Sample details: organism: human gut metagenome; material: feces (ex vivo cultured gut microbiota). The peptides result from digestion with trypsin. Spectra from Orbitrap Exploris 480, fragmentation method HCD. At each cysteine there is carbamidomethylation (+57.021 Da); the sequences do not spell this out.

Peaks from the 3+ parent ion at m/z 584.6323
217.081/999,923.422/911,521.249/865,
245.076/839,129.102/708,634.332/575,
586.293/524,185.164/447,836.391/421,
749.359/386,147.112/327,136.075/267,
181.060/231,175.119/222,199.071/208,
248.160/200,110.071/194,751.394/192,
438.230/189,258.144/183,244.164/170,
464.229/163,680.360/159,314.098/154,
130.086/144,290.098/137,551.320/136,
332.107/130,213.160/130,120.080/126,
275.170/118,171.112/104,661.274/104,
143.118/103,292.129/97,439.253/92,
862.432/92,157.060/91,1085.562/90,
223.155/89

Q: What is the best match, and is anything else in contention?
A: VIKDNTSDQAELYQK
Posterior probability: 0.99

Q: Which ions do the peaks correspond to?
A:
147.112,y1
275.170,y2
438.230,y3
551.320,y4
680.360,y5
751.394,y6
213.160,b2
129.102,y1-H2O
130.086,y1-NH3
258.144,y2-NH3
862.432,y7-NH3
439.253,b4-NH3
185.164,a2
136.075,Y immonium
Further peaks fit a co-eluting peptide: DESSDLGGTMR/2 at m/z 584.25, with y1 175.119, b2 245.076, b3 332.107, y4 464.229, y5 521.249, y6 634.332, y7 749.359, y8 836.391, y9 923.422